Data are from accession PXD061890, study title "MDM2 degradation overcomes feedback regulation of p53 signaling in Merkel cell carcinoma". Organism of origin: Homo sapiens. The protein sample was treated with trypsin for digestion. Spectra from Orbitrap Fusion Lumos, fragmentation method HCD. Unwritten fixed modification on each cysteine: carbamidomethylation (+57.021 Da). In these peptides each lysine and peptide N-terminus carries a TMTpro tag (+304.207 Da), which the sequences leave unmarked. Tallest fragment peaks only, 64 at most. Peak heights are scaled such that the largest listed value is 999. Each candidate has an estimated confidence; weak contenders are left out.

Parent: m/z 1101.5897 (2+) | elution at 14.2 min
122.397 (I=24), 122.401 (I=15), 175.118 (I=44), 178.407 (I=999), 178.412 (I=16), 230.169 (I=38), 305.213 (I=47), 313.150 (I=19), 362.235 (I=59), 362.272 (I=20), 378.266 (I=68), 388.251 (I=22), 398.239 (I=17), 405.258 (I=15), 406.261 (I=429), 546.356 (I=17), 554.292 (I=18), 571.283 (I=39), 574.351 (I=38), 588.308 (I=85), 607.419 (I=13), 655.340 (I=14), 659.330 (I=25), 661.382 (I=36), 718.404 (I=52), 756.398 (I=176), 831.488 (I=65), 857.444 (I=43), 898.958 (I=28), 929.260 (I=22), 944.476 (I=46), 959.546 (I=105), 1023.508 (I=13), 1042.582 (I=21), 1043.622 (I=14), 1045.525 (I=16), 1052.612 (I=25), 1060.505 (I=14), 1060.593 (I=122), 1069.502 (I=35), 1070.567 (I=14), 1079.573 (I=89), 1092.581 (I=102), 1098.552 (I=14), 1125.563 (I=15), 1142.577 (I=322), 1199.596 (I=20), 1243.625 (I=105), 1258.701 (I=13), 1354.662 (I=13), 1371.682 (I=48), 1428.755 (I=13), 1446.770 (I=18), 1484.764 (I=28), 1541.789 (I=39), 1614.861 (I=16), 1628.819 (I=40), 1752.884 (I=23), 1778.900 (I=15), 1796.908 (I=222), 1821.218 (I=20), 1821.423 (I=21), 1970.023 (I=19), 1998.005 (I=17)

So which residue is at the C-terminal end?
Arginine (R).

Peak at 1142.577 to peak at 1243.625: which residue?
Peak-to-peak difference 101.048; matches threonine (T), residue mass 101.048.

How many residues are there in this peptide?
Residue count: 20.

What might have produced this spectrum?
1) TPASGLQTPTSTPAPGSATR	99%

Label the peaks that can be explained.
406.261 -> b1, 1142.577 -> y12, 1796.908 -> y19, 756.398 -> y8, 1060.593 -> b8, 1243.625 -> y13, 959.546 -> b7, 1092.581 -> prec-H2O++, 588.308 -> y6, 378.266 -> a1, 831.488 -> b6, 718.404 -> b5, 1371.682 -> y14, 305.213 -> whole tag, 944.476 -> y10, 175.118 -> y1, 857.444 -> y9, 1628.819 -> y17, 571.283 -> y6-NH3, 1541.789 -> y16, 574.351 -> b3, 661.382 -> b4, 898.958 -> y19++, 1484.764 -> y15, 1042.582 -> b8-H2O, 313.150 -> int PASG, 554.292 -> int PASGLQ, 1446.770 -> b12, 546.356 -> a3, 1614.861 -> b14, 1045.525 -> y11, 1778.900 -> y19-H2O, 1428.755 -> b12-H2O, 1354.662 -> y14-NH3, 1258.701 -> b10

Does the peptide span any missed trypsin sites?
None were missed.

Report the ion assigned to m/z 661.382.
At m/z 661.382: b4, corresponding to the first 4 residues (TPAS), charge 1+.

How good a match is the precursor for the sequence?
The deviation from the calculated m/z of 1101.5879 is +1.6 ppm.